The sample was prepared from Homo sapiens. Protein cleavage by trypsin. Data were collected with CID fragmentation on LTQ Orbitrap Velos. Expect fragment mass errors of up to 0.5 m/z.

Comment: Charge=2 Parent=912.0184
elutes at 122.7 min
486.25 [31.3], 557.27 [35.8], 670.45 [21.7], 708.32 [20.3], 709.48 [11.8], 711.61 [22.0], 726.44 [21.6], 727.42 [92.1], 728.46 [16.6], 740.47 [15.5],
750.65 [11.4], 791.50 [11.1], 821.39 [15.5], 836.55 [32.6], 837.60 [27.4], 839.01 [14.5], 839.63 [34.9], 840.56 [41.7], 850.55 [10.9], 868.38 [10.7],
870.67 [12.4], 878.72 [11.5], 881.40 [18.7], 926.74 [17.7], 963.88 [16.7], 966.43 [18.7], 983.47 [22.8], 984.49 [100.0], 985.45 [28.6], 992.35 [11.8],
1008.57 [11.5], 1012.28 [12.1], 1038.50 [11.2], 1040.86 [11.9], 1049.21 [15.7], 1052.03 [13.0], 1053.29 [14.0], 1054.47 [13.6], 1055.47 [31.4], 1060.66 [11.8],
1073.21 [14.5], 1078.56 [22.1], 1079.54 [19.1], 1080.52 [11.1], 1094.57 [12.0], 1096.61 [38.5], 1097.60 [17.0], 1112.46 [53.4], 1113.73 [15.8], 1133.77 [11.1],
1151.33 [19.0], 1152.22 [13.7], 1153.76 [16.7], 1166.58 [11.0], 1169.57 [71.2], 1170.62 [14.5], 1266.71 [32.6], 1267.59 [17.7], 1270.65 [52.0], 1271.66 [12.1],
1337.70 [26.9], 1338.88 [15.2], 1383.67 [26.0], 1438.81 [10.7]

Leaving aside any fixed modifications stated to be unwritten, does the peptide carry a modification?
Reportable modification: yes; a heavy SILAC label on R20.

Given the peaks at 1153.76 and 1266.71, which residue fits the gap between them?
Gap: 112.95 | Match: leucine or isoleucine (L/I) | Residue mass: 113.08

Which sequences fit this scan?
GLVAVITGGASGLGLATAER[Label:13C(6)15N(4)]
Chance of being right: 0.99

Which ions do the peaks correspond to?
y4+ at 486.25 | y5+ at 557.27 | y6+ at 670.45 | y7+ at 727.42 | y7+ M+1 at 728.46 | a9+ at 740.47 | b10-H2O+ at 821.39 | y8+ at 840.56 | b12+ at 983.47 | y10+ at 984.49 | y10+ M+1 at 985.45 | y11-NH3+ at 1038.50 | y11+ at 1055.47 | b13-H2O+ at 1078.56 | b13-H2O+ M+1 at 1079.54 | y12-H2O+ at 1094.57 | b13+ at 1096.61 | b13+ M+1 at 1097.60 | y12+ at 1112.46 | b14+ at 1153.76 | y13+ at 1169.57 | y13+ M+1 at 1170.62 | b15+ at 1266.71 | b15+ M+1 at 1267.59 | y14+ at 1270.65 | y14+ M+1 at 1271.66 | b16+ at 1337.70 | b16+ M+1 at 1338.88 | y15+ at 1383.67 | b17+ at 1438.81

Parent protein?
3-hydroxyacyl-CoA dehydrogenase type-2 (HSD17B10, Q99714), residues 10 to 29.

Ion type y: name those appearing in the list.
y4, y5, y6, y7, y8, y10, y11, y12, y13, y14 and y15.

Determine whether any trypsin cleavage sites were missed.
It has none.